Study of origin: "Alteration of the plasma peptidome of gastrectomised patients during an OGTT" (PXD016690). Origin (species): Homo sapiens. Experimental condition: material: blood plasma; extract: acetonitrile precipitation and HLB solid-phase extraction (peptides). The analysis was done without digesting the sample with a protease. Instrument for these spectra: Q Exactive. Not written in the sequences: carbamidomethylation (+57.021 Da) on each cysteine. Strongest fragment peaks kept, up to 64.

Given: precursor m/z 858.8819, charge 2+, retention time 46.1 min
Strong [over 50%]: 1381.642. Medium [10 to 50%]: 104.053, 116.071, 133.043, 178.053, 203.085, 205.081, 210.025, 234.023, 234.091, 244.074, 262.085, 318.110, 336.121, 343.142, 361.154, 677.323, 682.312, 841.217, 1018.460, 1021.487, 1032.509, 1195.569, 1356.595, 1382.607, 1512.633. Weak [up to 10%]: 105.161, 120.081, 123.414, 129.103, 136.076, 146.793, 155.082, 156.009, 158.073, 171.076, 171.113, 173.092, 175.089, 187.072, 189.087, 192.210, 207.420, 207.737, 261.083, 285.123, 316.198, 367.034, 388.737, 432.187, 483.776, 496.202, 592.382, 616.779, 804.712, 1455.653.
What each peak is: 205.081 y2 +AD, 336.121 y3 +M, 1356.595 y12, 1455.653 y13 +V, 262.085 b2 +CT, 361.154 b3 +V, 432.187 b4 +A, 1032.509 b9, 1195.569 b10 +Y, 1381.642 b12 +GE, 187.072 y2-H2O, 318.110 y3-H2O, 244.074 b2-H2O, 343.142 b3-H2O, 682.312 b12-H2O++, 133.043 a1, 234.091 a2, 155.082 internal-AT-H2O, 171.113 internal-VA, 173.092 internal-AT, 175.089 internal-MA-CO, 203.085 internal-MA, 104.053 imm. M, 136.076 imm. Y
Sequences that fit:
1. CTVATLRETYGEMAD | very strong, 99%
Formula: C70H113N19O27S2
Calculated monoisotopic mass: 1715.7495 Da
Precursor mass error: -0.1 ppm
Explained intensity: 60%
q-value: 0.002
Measured neutral mass: 1715.749 Da